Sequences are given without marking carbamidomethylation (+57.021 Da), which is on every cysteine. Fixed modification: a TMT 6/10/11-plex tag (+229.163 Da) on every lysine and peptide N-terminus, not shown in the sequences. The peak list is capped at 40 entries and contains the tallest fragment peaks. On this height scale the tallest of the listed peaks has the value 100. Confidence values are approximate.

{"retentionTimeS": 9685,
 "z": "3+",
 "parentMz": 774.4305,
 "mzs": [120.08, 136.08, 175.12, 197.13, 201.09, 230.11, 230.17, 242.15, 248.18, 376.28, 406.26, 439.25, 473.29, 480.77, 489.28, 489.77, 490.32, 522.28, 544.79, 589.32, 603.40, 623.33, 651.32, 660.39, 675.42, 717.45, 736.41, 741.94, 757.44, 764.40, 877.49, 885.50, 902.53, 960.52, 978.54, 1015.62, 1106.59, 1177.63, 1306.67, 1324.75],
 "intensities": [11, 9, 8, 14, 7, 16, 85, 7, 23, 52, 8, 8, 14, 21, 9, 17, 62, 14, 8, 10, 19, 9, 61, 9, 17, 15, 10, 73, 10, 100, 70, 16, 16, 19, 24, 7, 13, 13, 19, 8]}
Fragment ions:
136.08  imm(Y)
201.09  AE internal
230.11  TQ internal
230.17  whole tag
242.15  IQ internal
376.28  y1
473.29  y2-NH3
490.32  y2
522.28  b2
603.40  y3
623.33  a3
651.32  b3
717.45  y4
736.41  a4
757.44  y5-NH3
764.40  b4
877.49  b5
885.50  y6-NH3
902.53  y6
960.52  b6-H2O
978.54  b6
1015.62  y7
1106.59  b7
1177.63  b8
1306.67  b9
Assignment: YEELLTQAEIQGNINK, probability 0.99
PTMs: only the fixed ones
Molecular formula: C97[13C]8H171N23[15N]2O33
Monoisotopic mass: 2320.2680 Da
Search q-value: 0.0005
Neutral mass: 2320.270 Da
Cleavage: one end was not made by the enzyme
Stretches of unproven order: Y1-E2, Q11-G12

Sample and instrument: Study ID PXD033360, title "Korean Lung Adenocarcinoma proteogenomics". Sample: Homo sapiens. The sample: material: lung tissue; clinical group: never-smoker lung adenocarcinoma without EGFR or ALK alteration; extract: tryptic peptides, high-pH reversed-phase fraction, global proteome; fraction: 13. The protease here was trypsin. Setup: Q Exactive, HCD.